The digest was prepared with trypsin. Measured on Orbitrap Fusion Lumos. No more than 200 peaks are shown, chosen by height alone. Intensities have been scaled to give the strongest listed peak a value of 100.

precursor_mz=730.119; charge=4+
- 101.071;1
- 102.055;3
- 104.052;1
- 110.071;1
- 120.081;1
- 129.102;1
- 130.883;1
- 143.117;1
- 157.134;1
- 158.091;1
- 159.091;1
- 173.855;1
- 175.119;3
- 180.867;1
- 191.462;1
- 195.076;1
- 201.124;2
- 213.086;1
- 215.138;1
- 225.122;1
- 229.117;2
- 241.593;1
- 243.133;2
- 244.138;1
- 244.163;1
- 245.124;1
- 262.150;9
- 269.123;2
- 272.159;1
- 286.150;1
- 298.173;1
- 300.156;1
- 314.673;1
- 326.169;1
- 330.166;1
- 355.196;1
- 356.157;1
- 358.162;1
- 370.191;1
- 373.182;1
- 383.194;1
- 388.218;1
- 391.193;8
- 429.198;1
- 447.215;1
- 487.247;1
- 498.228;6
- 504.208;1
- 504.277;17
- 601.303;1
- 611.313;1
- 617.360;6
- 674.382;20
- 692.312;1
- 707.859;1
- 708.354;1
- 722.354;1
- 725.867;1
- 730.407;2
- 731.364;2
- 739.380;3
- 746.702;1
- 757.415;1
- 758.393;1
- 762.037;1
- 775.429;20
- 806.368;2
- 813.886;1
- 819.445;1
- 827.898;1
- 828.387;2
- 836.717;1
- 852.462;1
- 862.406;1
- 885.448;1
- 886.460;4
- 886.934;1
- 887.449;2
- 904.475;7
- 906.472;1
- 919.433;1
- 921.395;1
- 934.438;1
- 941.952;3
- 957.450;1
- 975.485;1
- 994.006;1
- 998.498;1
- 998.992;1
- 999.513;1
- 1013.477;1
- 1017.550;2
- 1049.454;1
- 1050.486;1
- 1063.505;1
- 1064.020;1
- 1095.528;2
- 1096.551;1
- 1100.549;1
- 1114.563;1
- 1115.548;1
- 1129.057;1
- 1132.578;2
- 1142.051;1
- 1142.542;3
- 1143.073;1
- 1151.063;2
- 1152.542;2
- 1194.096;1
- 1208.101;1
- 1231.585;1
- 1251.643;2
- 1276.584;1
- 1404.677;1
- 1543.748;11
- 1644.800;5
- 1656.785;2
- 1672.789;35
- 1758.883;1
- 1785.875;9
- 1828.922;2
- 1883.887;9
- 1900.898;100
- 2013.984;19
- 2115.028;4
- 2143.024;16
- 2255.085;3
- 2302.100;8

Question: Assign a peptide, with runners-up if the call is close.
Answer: ERPDLQLQDRYEEIDLETGILESR (confident)

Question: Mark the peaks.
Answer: y1 (175.12), y2 (262.15), y3 (391.19), y4 (504.28), y5 (617.36), y6 (674.38), y7 (775.43), y7²⁺ (388.22), y8 (904.48), y9 (1017.55), y10 (1132.58), b2 (286.15), b4 (498.23), b5 (611.31), b6²⁺ (370.19), b7 (852.46), b10 (1251.64), b11²⁺ (707.86), b12 (1543.75), b13 (1672.79), b14 (1785.88), b15 (1900.90), b16 (2013.98), b17 (2143.02), y1-NH3 (158.09), y2-H2O (244.14), y2-NH3 (245.12), y3-H2O (373.18), y4-NH3 (487.25), y7-H2O (757.42), y8-H2O (886.46), y8-NH3 (887.45), y10-H2O (1114.56), y10-NH3 (1115.55), b2-NH3 (269.12), b13-H2O²⁺ (827.90), b13-NH3²⁺ (828.39), b15-NH3 (1883.89), b15-H2O²⁺ (941.95), b16-H2O²⁺ (998.50), b17-NH3²⁺ (1063.51), b19-H2O²⁺ (1142.05), b19-NH3²⁺ (1142.54), a1 (102.06), a13 (1644.80), a17 (2115.03), precursor-NH3⁴⁺ (725.87), internal DL-CO (201.12), internal PD (213.09), internal EI-CO (215.14), internal EI-H2O (225.12), internal DL (229.12), internal EI (243.13), internal TGI (272.16), internal PDL (326.17), internal LES (330.17), internal EID (358.16), imm. Q (101.07), b11²⁺ M+1 (708.35), b16-H2O²⁺ M+1 (998.99)

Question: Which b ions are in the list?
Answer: b2, b4, b5, b6, b7, b10, b11, b12, b13, b14, b15, b16 and b17.

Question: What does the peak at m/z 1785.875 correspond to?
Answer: The identity of the m/z 1785.875 peak is b14: the first 14 residues (ERPDLQLQDRYEEI), charge 1+.